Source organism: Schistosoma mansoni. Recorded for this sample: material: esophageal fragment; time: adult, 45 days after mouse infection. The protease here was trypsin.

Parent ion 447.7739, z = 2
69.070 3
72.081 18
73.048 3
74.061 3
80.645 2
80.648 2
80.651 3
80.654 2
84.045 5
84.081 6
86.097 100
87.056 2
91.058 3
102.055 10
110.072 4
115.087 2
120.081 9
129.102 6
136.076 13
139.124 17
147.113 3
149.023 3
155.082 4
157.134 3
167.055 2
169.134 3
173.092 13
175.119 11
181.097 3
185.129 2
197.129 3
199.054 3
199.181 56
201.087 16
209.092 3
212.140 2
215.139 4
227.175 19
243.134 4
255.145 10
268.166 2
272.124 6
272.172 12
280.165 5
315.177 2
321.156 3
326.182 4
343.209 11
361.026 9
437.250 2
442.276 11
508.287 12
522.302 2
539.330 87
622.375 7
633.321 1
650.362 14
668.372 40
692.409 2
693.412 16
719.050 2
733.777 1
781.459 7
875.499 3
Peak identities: 72.081 (Imm-V); 84.045 (Imm-E-H2O); 86.097 (Imm-L/I); 102.055 (Imm-E); 169.134 (internal PV-CO); 175.119 (y1); 197.129 (internal PV); 199.181 (a2); 215.139 (internal IE-CO); 227.175 (b2); 243.134 (internal IE); 255.145 (y2-NH3); 268.166 (internal PVA); 272.172 (y2); 326.182 (y3-NH3); 343.209 (y3); 442.276 (y4); 522.302 (y5-NH3); 539.330 (y5); 650.362 (y6-H2O); 668.372 (y6); 781.459 (y7)
Peptide candidates: {"IIEPVAPR": "99%"}
Molecular formula: C41H71N11O11 | Theoretical neutral mass: 893.5335 Da | Precursor error: -0.2 ppm | Share of listed intensity explained: 68% | From protein: Proline--tRNA ligase (A0A3Q0KMZ1) | Residues: 483-490 | Organism: Schistosoma mansoni | Observed mass: 893.533 Da